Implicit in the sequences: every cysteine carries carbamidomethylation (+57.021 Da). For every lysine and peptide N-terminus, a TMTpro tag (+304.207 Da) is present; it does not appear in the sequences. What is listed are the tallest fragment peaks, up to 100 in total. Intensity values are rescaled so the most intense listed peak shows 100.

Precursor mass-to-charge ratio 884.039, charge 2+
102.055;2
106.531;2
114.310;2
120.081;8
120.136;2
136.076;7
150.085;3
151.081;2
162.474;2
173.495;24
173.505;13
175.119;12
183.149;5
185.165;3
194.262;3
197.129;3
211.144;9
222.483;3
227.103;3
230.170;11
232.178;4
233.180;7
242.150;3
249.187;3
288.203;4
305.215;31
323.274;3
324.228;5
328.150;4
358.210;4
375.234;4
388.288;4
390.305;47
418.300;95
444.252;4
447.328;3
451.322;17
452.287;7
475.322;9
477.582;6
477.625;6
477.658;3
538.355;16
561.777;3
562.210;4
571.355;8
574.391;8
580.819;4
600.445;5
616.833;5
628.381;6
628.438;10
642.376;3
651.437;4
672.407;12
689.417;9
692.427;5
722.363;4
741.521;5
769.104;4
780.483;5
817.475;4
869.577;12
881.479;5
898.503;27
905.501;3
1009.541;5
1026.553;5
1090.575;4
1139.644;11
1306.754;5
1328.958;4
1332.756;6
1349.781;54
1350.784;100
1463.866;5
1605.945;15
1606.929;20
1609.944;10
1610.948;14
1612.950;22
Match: LPLLQPETPVSLR
Chance of being right: 99%
Runners-up: none close
Mods: only the fixed ones
Theoretical neutral mass: 1766.0627 Da
Backbone bonds with an ion: 9 of 12
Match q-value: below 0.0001
Residues the ladder does not order: P2-L3, P6-E7, P9-V10
Peak labels: 102.06 (imm. E), 175.12 (y1), 288.20 (y2), 305.22 (cleaved tag), 324.23 (int. PLL), 328.15 (int. PET), 358.21 (y3-NH3), 375.23 (y3), 390.31 (a1), 418.30 (b1), 452.29 (int. PLLQ), 571.36 (y5), 600.45 (a3), 628.44 (b3), 672.41 (y6), 741.52 (b4), 869.58 (b5), 881.48 (y8-NH3), 898.50 (y8), 1009.54 (y9-NH3), 1026.55 (y9), 1139.64 (y10), 1332.76 (y12-NH3), 1349.78 (y12)

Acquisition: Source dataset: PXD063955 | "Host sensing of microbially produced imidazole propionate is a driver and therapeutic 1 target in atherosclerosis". Taxonomy: Mus musculus. The digest was prepared with trypsin. Which instrument and fragmentation? Orbitrap Fusion and HCD.